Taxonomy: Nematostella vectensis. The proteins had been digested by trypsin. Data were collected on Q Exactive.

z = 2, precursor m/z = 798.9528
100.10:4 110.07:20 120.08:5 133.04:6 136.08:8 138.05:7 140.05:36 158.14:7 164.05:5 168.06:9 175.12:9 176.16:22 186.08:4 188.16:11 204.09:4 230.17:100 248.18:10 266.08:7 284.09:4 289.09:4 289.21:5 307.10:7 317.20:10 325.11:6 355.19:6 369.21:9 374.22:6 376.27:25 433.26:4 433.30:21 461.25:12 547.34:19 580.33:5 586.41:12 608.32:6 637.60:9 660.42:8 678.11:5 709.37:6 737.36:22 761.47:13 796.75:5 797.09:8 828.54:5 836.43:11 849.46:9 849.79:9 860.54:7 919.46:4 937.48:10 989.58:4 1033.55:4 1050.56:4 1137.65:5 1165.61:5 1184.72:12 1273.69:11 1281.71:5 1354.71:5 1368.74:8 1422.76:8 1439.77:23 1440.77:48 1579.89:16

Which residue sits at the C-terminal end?
It is lysine (K).

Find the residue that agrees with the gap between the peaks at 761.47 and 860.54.
For a gap of 99.07, the match is valine (V), with residue mass 99.07.

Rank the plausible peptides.
[TMT6plex]-SGSFEVTINGK[TMT6plex]
Confidence: confident, 99%

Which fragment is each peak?
- 120.08: Imm-F
- 230.17: cleaved tag
- 289.21: a1
- 317.20: b1
- 374.22: b2
- 376.27: y1
- 433.26: a3
- 433.30: y2
- 461.25: b3
- 547.34: y3
- 580.33: a4
- 608.32: b4
- 660.42: y4
- 709.37: a5
- 737.36: b5
- 761.47: y5
- 836.43: b6
- 860.54: y6
- 919.46: b7-18
- 937.48: b7
- 989.58: y7
- 1050.56: b8